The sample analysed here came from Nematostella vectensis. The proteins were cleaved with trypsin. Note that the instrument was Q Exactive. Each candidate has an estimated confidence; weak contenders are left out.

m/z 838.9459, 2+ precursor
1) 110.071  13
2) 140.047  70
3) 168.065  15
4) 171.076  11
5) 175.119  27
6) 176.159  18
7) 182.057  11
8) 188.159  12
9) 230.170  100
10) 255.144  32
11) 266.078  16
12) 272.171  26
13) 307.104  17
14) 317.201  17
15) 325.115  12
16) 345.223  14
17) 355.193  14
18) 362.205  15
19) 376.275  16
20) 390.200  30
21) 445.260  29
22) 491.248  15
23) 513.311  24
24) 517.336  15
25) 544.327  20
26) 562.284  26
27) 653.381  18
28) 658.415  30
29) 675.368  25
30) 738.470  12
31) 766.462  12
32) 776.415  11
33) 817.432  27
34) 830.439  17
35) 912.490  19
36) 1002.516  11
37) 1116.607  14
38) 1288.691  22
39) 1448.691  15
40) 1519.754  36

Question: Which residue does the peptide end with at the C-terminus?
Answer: Arginine, i.e. R.

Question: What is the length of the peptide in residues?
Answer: A total of 14 residues.

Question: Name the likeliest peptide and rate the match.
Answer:
  (+229.16)-C(+57.02)TAITTGTEGAIPR (99%)

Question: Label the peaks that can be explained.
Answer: 175.119 [y1] | 272.171 [y2] | 513.311 [y5] | 1002.516 [y10] | 390.200 [b1] | 491.248 [b2] | 562.284 [b3] | 675.368 [b4] | 776.415 [b5] | 255.144 [y2-17] | 362.205 [a1] | 230.170 [tag ion]

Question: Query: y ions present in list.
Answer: y1, y2, y5 and y10.

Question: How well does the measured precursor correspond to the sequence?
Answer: Expected m/z 838.9456; deviation +0.4 ppm.